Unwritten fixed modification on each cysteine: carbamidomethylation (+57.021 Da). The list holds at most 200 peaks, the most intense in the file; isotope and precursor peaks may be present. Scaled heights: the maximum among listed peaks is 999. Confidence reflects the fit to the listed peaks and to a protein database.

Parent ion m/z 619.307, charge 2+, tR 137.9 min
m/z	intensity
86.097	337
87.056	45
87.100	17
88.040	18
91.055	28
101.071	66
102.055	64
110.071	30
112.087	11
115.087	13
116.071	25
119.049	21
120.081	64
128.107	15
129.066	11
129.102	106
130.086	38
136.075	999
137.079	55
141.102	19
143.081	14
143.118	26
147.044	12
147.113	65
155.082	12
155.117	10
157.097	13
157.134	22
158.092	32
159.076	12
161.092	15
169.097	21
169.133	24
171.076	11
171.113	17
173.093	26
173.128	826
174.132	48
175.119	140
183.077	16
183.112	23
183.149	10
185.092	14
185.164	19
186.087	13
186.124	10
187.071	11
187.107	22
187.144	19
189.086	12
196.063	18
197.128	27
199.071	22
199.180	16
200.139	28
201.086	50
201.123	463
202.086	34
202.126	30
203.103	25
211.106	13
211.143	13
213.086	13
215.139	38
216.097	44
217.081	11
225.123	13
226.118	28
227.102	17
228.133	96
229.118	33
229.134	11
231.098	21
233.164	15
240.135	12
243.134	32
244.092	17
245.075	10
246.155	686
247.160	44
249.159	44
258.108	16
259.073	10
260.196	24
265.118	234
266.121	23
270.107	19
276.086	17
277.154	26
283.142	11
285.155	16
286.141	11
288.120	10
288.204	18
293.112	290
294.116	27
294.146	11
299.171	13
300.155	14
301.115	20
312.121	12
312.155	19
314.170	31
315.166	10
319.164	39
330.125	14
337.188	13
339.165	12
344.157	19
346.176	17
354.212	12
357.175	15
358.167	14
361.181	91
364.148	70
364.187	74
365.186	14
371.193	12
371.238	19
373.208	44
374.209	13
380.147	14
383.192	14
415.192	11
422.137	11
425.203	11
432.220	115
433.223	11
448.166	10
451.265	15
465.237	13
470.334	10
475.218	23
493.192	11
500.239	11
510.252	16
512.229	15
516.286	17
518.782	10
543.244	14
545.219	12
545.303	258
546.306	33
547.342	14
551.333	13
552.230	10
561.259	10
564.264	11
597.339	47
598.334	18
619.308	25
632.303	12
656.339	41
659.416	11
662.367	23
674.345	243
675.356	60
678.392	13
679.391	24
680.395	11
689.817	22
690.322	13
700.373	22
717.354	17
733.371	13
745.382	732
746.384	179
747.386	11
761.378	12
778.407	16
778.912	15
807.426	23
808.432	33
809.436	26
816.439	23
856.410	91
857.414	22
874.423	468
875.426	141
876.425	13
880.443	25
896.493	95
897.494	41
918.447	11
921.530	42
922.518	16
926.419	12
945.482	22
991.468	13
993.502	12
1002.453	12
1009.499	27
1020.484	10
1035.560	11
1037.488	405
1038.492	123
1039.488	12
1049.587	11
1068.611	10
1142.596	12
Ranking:
1. SLYEAELADAR 99%
PTMs: none | Share of listed intensity explained: 73% | Backbone bonds with an ion: 9 of 10 | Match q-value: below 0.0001 | Neutral mass: 1236.599 Da | Residues whose order the peaks leave open: S1-L2
Assignments: 86.097 immonium L/I | 87.100 immonium L/I M+1 | 88.040 immonium D | 102.055 immonium E | 112.087 immonium R-NH3 | 136.075 immonium Y | 137.079 immonium Y M+1 | 158.092 y1-NH3 | 159.076 int(AD-CO) | 173.093 int(EA-CO) | 173.128 a2 | 174.132 a2 M+1 | 175.119 y1 | 183.077 int(EA-H2O) | 183.112 b2-H2O | 187.071 int(AD) | 201.086 int(EA) | 201.123 b2 | 202.126 b2 M+1 | 215.139 int(EL-CO) | 225.123 int(EL-H2O) | 243.134 int(EL) | 246.155 y2 | 247.160 y2 M+1 | 249.159 int(LY-CO) | 258.108 int(ADA) | 265.118 int(YE-CO) | 266.121 int(YE-CO) M+1 | 277.154 int(LY) | 293.112 int(YE) | 294.116 int(YE) M+1 | 300.155 int(LAD) | 314.170 int(AEL) | 344.157 y3-NH3 | 346.176 b3-H2O | 361.181 y3 | 364.148 int(YEA) | 364.187 b3 | 371.193 int(LADA) | 415.192 y4-NH3 | 432.220 y4 | 433.223 y4 M+1 | 475.218 b4-H2O | 493.192 int(YEAE) | 545.303 y5 | 546.306 y5 M+1 | 564.264 b5 | 619.308 parent^2+ | 656.339 y6-H2O | 674.345 y6 | 745.382 y7 | 746.384 y7 M+1 | 747.386 y7 M+2 | 856.410 y8-H2O | 857.414 y8-H2O M+1 | 874.423 y8 | 875.426 y8 M+1 | 876.425 y8 M+2 | 1037.488 y9 | 1038.492 y9 M+1 | 1039.488 y9 M+2

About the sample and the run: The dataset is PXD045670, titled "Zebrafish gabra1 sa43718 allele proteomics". The sample was sourced from Danio rerio. Sample details: material: whole brain homogenate. For digestion, trypsin was used. The mass spectrometer was Q Exactive.